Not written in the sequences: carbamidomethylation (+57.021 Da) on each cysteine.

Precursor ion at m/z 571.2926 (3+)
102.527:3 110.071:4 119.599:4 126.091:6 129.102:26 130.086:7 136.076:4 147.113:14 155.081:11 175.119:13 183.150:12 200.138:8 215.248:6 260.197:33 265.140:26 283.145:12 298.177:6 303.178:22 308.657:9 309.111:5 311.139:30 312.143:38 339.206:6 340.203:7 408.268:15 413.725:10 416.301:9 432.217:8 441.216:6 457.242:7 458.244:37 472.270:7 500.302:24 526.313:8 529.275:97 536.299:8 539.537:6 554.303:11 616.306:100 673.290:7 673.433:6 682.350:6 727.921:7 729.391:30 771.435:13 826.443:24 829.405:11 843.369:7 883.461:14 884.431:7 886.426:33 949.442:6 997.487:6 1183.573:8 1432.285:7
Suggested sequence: AKTEVGGGEGPLSPEQR
Confidence in the match: 99%
Intensity explained: 50% | Bonds covered: 9 of 16 | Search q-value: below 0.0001 | Source protein: Poly(ADP-ribose) polymerase and DNA-Ligase Zn-finger region domain-containing protein (TGME49_293510, A0A125YUF2) | Measured neutral mass: 1710.856 Da | Stretches of unproven order: A1-K2, T3-E9
Assigned peaks:
102.527 3 none
110.071 4 none
119.599 4 none
126.091 6 none
129.102 26 none
130.086 7 none
136.076 4 none
147.113 14 none
155.081 11 GP internal
175.119 13 y1
183.150 12 none
200.138 8 b2
215.248 6 none
260.197 33 none
265.140 26 y4^2
283.145 12 none
298.177 6 PLS internal
303.178 22 y2
308.657 9 y5^2
309.111 5 none
311.139 30 none
312.143 38 none
339.206 6 none
340.203 7 none
408.268 15 none
413.725 10 y7^2
416.301 9 none
432.217 8 y3
441.216 6 none
457.242 7 none
458.244 37 none
472.270 7 none
500.302 24 none
526.313 8 none
529.275 97 y4
536.299 8 none
539.537 6 none
554.303 11 none
616.306 100 y5
673.290 7 none
673.433 6 none
682.350 6 b8-H2O
727.921 7 none
729.391 30 y6
771.435 13 none
826.443 24 y7
829.405 11 b9
843.369 7 none
883.461 14 y8
884.431 7 none
886.426 33 b10
949.442 6 none
997.487 6 none
1183.573 8 none
1432.285 7 none

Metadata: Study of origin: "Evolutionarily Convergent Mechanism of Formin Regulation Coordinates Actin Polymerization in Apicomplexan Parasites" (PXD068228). The sample comes from Toxoplasma gondii ME49. Sample details: strain: ME49; extract: in-gel tryptic digest. The proteins had been digested by trypsin. Recorded on Orbitrap Eclipse.